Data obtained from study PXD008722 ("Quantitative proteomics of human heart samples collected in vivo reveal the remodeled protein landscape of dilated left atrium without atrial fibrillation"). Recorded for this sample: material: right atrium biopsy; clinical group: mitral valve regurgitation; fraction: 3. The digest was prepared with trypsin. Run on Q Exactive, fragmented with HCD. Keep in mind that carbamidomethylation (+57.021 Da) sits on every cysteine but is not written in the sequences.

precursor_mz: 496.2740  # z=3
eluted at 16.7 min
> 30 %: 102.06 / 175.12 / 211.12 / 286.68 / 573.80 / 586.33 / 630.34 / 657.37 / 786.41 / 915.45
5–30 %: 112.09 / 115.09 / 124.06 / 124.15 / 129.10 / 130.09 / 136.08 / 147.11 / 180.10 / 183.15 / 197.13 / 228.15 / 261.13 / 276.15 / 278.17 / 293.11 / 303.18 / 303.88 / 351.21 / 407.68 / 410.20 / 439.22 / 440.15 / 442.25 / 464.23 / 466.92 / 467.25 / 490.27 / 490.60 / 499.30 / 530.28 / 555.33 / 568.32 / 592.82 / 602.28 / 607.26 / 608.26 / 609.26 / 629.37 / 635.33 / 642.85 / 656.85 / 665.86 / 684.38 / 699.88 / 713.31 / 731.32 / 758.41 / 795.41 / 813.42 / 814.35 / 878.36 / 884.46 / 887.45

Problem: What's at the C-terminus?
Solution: Arginine (R).

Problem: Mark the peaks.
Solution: 175.12 y1, 303.18 y2, 286.68 y4 2+, 351.21 y5 2+, 530.28 y9 2+, 573.80 y10 2+, 630.34 y11 2+, 228.15 b2, 499.30 b5, 586.33 b6, 657.37 b7, 786.41 b8, 915.45 b9, 592.82 b11 2+, 656.85 b12 2+, 442.25 y3-NH3, 555.33 y4-NH3, 278.17 y4-NH3 2+, 684.38 y5-NH3, 813.42 y6-NH3, 884.46 y7-NH3, 699.88 y12-NH3 2+, 211.12 b2-NH3, 568.32 b6-H2O, 629.37 a7, 758.41 a8, 887.45 a9, 490.27 p-H2O 3+, 490.60 p-NH3 3+, 102.06 immonium E, 112.09 immonium R-NH3

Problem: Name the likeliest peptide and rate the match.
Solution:
#1 ARISASAEELRQR | almost certain, 99%

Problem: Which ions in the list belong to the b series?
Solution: b2, b5, b6, b7, b8, b9, b11 and b12.

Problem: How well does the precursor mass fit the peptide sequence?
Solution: Computed m/z 496.2743, giving -0.7 ppm error.

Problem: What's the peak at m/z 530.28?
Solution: At m/z 530.28 the ion is y9 2+, which denotes the last 9 residues (ASAEELRQR), charge 2+.